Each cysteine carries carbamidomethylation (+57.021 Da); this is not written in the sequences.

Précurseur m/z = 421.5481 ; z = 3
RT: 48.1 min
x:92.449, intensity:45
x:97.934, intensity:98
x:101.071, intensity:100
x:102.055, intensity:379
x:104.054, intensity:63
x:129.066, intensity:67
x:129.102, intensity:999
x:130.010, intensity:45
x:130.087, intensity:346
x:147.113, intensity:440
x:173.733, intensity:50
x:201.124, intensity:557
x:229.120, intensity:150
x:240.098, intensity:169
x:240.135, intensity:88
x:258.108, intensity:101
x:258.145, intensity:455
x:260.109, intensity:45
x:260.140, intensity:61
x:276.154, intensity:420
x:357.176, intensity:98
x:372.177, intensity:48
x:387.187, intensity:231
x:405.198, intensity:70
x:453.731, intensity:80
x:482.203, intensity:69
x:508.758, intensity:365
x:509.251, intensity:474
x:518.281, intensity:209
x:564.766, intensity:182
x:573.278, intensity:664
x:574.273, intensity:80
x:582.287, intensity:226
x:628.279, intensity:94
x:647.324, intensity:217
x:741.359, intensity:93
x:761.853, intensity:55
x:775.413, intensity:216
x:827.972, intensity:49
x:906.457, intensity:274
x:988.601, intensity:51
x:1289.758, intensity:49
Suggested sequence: VEQMKEIEEK
ID confidence: confident
Chemical formula: C53H91N13O20S
Theoretical neutral mass: 1261.6224 Da
Error: +0.1 ppm
Intensity explained: 86%
Bond coverage: 9 of 9
Organism: Nematostella vectensis
Precursor neutral mass: 1261.622 Da
Order taken from the database: none
Marked peaks:
Imm-Q	101.071
Imm-E	102.055
Imm-M	104.054
y1-H2O	129.102
y1-NH3	130.087
y1	147.113
a2	201.124
b2	229.120
EQ-H2O internal	240.098
EQ internal	258.108
y2-H2O	258.145
MK internal	260.140
y2	276.154
b3	357.176
EIE internal	372.177
y3-H2O	387.187
y3	405.198
y7++	453.731
y8-H2O++	508.758
y8-NH3++	509.251
y4	518.281
y9-H2O++	573.278
y9++	582.287
y5	647.324
y6	775.413
y7	906.457

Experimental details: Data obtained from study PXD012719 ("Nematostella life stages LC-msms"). The sample derives from Nematostella vectensis. The peptides come from proteins digested with trypsin. Note that the data were acquired on Q Exactive with HCD fragmentation.